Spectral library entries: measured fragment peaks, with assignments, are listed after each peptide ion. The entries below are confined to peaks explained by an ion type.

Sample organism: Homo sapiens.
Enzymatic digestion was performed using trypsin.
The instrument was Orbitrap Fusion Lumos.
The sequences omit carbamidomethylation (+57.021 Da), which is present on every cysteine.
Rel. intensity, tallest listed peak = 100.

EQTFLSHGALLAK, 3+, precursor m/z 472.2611
110.0708 55 imm. H
120.0804 53 imm. F
129.0652 37 int GA
129.1018 34 y1-18
130.0862 13 y1-17
147.1127 33 y1
218.1504 23 y2
221.1278 31 int TF-28
240.0968 44 b2-18
249.1226 20 int TF
341.1455 27 b3-18
572.3784 44 y6
709.4328 77 y7
796.4669 100 y8
909.5499 71 y9
1157.6676 35 y11
Conf.: secure, 99%

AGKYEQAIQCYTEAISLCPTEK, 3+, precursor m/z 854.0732
129.1017 14 y1-18
136.0750 19 imm. Y
186.1218 7 int GK
302.1333 7 int TEA
456.2454 9 y4-18
474.2551 58 y4
634.2897 24 y5
677.3278 9 b6
747.3745 17 y6
748.3569 16 b7
834.4020 100 y7
861.4431 21 b8
947.4890 49 y8
989.5043 9 b9
1018.5291 22 y9
1147.5823 19 y10
1248.6107 31 y11
Conf.: secure, 99%